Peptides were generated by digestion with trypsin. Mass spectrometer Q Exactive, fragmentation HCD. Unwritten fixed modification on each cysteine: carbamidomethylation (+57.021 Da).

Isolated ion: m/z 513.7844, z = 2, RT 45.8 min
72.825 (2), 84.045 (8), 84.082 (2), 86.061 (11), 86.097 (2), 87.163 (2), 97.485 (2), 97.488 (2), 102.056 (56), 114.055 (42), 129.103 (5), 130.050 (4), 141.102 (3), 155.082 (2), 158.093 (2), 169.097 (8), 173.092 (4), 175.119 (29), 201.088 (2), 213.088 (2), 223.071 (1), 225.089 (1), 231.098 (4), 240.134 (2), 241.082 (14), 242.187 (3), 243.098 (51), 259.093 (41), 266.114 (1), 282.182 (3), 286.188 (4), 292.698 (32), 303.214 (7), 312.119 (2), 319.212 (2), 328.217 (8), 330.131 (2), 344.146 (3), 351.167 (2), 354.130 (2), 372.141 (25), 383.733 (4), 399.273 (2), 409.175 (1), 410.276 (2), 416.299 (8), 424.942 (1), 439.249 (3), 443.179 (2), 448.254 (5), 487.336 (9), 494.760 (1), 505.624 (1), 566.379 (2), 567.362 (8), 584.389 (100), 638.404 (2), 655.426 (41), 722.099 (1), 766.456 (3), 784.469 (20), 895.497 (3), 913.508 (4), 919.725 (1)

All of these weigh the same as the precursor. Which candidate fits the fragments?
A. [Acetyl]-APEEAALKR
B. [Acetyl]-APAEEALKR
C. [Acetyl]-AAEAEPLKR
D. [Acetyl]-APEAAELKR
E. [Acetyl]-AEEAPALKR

Best fit: E
Matched b and y ions per candidate: 6 for A, 6 for B, 5 for C, 5 for D and 14 for E.

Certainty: 99%
Peak labels: 175.12 y1, 303.21 y2, 416.30 y3, 487.34 y4, 584.39 y5, 292.70 y5++, 655.43 y6, 328.22 y6++, 784.47 y7, 913.51 y8, 114.06 b1, 243.10 b2, 372.14 b3, 443.18 b4, 158.09 y1-NH3, 286.19 y2-NH3, 399.27 y3-NH3, 567.36 y5-NH3, 638.40 y6-NH3, 766.46 y7-H2O, 383.73 y7-H2O++, 895.50 y8-H2O, 448.25 y8-H2O++, 225.09 b2-H2O, 354.13 b3-H2O, 86.06 a1, 344.15 a3, 141.10 int AP-CO, 169.10 int AP, 173.09 int EA-CO, 201.09 int EA, 231.10 int EE-CO, 240.13 int APA, 241.08 int EE-H2O, 242.19 int LK, 259.09 int EE, 282.18 int PAL, 312.12 int EEA-H2O, 330.13 int EEA, 410.28 int PALK, 84.05 immonium E-H2O, 84.08 immonium K-NH3, 86.10 immonium L/I, 102.06 immonium E